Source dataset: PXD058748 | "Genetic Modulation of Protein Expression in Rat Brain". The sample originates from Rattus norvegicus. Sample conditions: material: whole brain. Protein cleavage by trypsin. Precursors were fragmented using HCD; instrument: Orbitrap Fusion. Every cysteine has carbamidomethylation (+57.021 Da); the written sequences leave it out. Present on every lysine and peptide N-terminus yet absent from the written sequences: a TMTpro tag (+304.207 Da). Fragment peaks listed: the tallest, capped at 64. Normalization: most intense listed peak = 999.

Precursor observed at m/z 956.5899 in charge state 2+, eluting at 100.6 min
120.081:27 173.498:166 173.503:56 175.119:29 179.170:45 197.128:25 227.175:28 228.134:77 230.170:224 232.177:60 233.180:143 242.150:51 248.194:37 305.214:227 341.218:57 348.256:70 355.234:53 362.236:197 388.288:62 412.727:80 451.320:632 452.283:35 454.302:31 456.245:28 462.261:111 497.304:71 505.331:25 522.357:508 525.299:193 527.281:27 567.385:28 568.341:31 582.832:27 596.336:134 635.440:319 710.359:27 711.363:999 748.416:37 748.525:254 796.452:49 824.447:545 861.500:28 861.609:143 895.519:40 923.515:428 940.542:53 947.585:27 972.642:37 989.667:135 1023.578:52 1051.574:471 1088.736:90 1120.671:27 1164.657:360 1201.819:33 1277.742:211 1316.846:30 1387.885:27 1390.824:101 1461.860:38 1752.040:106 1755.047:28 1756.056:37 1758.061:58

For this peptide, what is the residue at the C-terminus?
It is lysine (K).

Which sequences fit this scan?
GYADIVQLLLAK (prob. 0.99)

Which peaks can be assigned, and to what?
227.18 -> int. LL, 228.13 -> int. VQ, 242.15 -> int. QL, 305.21 -> whole tag, 341.22 -> int. IVQ, 355.23 -> int. QLL, 362.24 -> b1, 451.32 -> y1, 454.30 -> int. IVQL, 456.25 -> int. DIVQ, 497.30 -> a2, 505.33 -> y2-NH3, 522.36 -> y2, 525.30 -> b2, 568.34 -> a3, 596.34 -> b3, 635.44 -> y3, 711.36 -> b4, 748.53 -> y4, 796.45 -> a5, 824.45 -> b5, 861.61 -> y5, 895.52 -> a6, 923.52 -> b6, 947.59 -> prec-H2O^2+, 972.64 -> y6-NH3, 989.67 -> y6, 1023.58 -> a7, 1051.57 -> b7, 1088.74 -> y7, 1164.66 -> b8, 1201.82 -> y8, 1277.74 -> b9, 1316.85 -> y9, 1387.89 -> y10, 1390.82 -> b10, 1461.86 -> b11

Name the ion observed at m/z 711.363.
Identity of m/z 711.363: b4 - the first 4 residues (GYAD), charge 1+.

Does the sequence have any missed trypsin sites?
No.

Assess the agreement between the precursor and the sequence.
Calculated m/z 956.5918 implies an error of -2.0 ppm.